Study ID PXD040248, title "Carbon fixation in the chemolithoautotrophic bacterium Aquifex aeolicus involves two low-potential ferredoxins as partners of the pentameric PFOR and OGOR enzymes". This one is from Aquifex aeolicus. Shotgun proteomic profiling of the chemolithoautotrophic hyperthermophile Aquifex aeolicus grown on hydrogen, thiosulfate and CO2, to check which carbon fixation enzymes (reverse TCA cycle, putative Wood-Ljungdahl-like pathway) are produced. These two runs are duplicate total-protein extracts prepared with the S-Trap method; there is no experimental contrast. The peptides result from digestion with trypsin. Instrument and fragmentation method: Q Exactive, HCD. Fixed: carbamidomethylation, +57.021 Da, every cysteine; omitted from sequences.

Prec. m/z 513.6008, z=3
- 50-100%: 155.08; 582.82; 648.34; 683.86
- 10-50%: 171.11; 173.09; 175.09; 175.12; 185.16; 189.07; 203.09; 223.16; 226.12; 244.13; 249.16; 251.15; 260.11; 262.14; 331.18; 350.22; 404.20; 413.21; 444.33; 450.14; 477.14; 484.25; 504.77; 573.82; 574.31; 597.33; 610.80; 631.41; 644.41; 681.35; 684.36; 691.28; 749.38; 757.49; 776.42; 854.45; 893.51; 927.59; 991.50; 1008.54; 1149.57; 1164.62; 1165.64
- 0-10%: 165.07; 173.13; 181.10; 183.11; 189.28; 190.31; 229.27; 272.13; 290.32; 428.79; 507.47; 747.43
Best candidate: ATAMGVDFDKIKDK
Match confidence: 99%
PTMs: none
Chemical formula: C67H111N17O22S
Monoisotopic mass: 1537.7810 Da
Mass error: -0.3 ppm
Backbone bonds with an ion: 8 of 13
Order not shown by the fragments: A1-T2, G5-V6, F8-D9, K10-I11, D13-K14
Fragment assignments: [(155.08, "b2-H2O"), (173.09, "b2"), (175.09, "AM-CO internal"), (189.07, "MG internal"), (203.09, "AM internal"), (226.12, "b3-H2O"), (244.13, "b3"), (260.11, "AMG internal"), (262.14, "y2"), (504.77, "y8^2+"), (573.82, "y10-H2O^2+"), (574.31, "y10-NH3^2+"), (582.82, "y10^2+"), (631.41, "y5"), (648.34, "y11^2+"), (683.86, "y12^2+"), (893.51, "y7"), (991.50, "y8-NH3"), (1008.54, "y8"), (1149.57, "b11"), (1164.62, "y10")]